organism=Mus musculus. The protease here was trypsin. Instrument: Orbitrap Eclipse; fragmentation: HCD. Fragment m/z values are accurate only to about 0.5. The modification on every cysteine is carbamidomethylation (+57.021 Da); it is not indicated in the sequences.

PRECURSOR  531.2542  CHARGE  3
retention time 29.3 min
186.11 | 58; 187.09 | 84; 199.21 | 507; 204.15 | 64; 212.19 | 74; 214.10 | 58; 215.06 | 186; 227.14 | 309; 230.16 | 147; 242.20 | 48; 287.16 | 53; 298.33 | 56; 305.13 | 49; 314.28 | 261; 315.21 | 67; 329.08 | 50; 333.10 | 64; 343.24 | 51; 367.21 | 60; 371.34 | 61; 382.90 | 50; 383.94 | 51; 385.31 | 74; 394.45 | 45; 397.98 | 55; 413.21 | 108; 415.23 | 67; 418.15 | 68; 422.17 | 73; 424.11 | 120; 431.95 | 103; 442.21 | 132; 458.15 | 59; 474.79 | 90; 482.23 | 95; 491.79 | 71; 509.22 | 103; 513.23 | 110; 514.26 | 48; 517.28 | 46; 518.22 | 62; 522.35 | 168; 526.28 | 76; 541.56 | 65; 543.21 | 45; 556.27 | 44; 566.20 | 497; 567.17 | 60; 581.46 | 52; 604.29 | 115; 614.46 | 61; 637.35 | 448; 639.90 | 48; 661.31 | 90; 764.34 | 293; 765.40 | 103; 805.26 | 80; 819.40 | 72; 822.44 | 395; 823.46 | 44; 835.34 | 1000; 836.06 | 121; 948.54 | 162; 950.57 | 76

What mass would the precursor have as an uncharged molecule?
1590.741 Da, where the mass equals 3 times (m/z − 1.00728).

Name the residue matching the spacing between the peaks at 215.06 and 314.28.
The spacing of 99.22 matches valine (V), whose residue mass is 99.07.

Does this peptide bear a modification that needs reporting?
None to report.

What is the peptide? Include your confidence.
VDVVGATQGQAGSCSR
Reliability: very high, 99%

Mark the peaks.
a(2) (187.09); b(2) (215.06); b(3) (314.28); b(4) (413.21); y(3) (422.17); a(5) (442.21); y(4) (509.22); y(10)++ (526.28); y(5) (566.20); y(5) isotope (567.17); y(6) (637.35); y(13)++ (639.90); y(8) (822.44); y(8) isotope (823.46); y(9) (950.57)

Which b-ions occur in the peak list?
b2, b3 and b4.

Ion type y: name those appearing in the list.
y3, y4, y5, y6, y8, y9, y10 and y13.

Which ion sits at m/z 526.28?
You are looking at y(10)++ at m/z 526.28, which corresponds to the last 10 residues (TQGQAGSCSR), charge 2+.

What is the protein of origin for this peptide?
Eukaryotic translation initiation factor 4B (Eif4b, Q8BGD9), residues 530 to 545.